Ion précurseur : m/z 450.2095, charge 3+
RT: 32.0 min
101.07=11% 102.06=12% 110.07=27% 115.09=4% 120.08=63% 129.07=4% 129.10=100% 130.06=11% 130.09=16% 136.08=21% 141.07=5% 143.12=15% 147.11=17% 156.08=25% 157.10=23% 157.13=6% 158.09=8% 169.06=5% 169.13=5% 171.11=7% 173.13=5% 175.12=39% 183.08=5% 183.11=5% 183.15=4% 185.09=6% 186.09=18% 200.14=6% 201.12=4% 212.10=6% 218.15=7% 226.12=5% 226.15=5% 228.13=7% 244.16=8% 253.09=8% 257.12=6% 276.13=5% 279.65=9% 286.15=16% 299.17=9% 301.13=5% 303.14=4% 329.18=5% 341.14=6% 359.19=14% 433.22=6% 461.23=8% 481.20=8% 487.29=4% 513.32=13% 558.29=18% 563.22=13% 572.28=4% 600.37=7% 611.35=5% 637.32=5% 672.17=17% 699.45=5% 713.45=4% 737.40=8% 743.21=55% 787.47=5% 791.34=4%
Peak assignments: y1 = 147.11, y2 = 218.15, y4 = 461.23, y5 = 558.29, y5^2 = 279.65, b4 = 563.22, b6 = 791.34, y1-H2O = 129.10, y1-NH3 = 130.09, y2-H2O = 200.14, y2-NH3 = 201.12, y3-H2O = 329.18, internal-PNE = 341.14, internal-HDLD = 481.20, immonium E = 102.06, immonium H = 110.07, immonium F = 120.08, immonium Y = 136.08
Matches:
1. FYHDLDPNEAK	99%
Modifications: none | Theoretical neutral mass: 1347.6095 Da | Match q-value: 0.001 | Taxon: Homo sapiens | Measured neutral mass: 1347.607 Da | Residues whose order the peaks leave open: F1-D4, L5-D6, N8-E9

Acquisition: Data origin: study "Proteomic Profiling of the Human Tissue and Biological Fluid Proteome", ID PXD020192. Taxon: Homo sapiens. Sample conditions: material: medulla oblongata; clinical group: normal. Enzyme used for proteolysis: trypsin. Which instrument and fragmentation? Q Exactive HF and HCD.